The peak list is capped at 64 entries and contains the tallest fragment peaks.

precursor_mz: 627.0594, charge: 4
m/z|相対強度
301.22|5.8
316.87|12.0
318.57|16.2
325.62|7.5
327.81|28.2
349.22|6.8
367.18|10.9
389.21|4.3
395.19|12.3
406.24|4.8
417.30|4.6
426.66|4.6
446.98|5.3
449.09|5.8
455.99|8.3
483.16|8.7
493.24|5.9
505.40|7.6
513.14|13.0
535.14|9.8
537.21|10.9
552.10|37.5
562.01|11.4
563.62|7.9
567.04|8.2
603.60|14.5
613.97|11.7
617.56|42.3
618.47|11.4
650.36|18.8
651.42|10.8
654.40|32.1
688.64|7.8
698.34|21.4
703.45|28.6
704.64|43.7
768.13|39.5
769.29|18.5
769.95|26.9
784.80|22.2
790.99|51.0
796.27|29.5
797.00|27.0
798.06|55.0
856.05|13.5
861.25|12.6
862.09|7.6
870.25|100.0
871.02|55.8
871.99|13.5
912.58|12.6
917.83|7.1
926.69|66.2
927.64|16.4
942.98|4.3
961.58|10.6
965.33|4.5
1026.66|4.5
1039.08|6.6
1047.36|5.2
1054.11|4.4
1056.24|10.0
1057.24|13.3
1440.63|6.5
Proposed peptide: LSGHPEFEAGNVHTDFIPQHHK(+8.01)
Confidence in the match: confident
Mods: a heavy SILAC label on K22
Formula: C106[13C]6H161N31[15N]2O33
Calculated monoisotopic mass: 2504.2077 Da
Precursor mass error: +0.3 ppm
Share of listed intensity explained: 42%
Bond coverage: 11 of 21
Observed mass: 2504.208 Da
Order not fixed by the main ion series: S2-H4, P5-E6, A9-G10, N11-H13, T14-F16, H20-K22
Fragment ions:
y5^2	327.81
a4	367.18
b4	395.19
b10^2	513.14
y14^3	537.21
b18^3	650.36
y5	654.40
b13^2	688.64
y18^3	704.64
b7	768.13
b7 isotope	769.29
y21^3	798.06
b16^2	870.25
b17^2	926.69
y16^2	942.98
b19^2	1039.08
y18^2	1056.24

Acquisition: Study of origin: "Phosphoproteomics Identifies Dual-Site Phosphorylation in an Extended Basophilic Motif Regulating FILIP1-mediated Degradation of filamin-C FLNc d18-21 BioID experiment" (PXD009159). Source species: Mus musculus. The sample: strain: C2; material: myotubes; treatment: electrical pulse stimulation 4 h; time: differentiation day 4; extract: streptavidin pull-down of biotinylated proteins; mixed conditions: BirA* control, BirA*-FLNc d18-21 with biotin, BirA*-FLNc d18-21 without biotin. Enzyme: trypsin. Spectra were acquired on LTQ Orbitrap Elite. Expect fragment mass errors of up to 0.5 m/z.